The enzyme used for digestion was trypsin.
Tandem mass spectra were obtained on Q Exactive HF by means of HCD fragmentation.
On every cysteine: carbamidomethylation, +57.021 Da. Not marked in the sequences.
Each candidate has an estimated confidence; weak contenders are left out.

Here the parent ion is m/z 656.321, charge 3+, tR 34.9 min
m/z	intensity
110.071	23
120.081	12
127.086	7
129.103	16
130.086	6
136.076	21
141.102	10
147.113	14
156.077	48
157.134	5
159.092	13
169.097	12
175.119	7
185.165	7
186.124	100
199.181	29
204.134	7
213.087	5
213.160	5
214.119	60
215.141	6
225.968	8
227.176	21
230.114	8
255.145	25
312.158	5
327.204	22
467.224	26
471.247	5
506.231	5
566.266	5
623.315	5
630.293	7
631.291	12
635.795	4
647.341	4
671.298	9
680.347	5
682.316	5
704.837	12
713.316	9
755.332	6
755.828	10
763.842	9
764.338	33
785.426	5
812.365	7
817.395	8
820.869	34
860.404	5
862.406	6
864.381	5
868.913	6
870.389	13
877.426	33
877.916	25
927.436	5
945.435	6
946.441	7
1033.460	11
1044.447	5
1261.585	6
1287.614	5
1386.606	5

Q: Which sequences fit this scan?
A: NVIIWGNHSSTQYPDVH
How sure: very strong, 99%

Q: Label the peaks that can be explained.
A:
ion	m/z
a2	186.124
b2	214.119
y1	156.077
y14++	820.869
y13++	764.338
y15++	877.426
int. II-CO	199.181
y4	467.224
y2	255.145
H immonium	110.071
b3	327.204
int. II	227.176
Y immonium	136.076
W immonium	159.092
y9	1033.460
y13-NH3++	755.828
y12++	671.298
int. TQ	230.114
int. VI-CO	185.165
y5	630.293
y14-NH3++	812.365
y8	946.441
y13-H2O++	755.332
y15-NH3++	868.913
int. PDV	312.158
int. VI	213.160
int. PD	213.087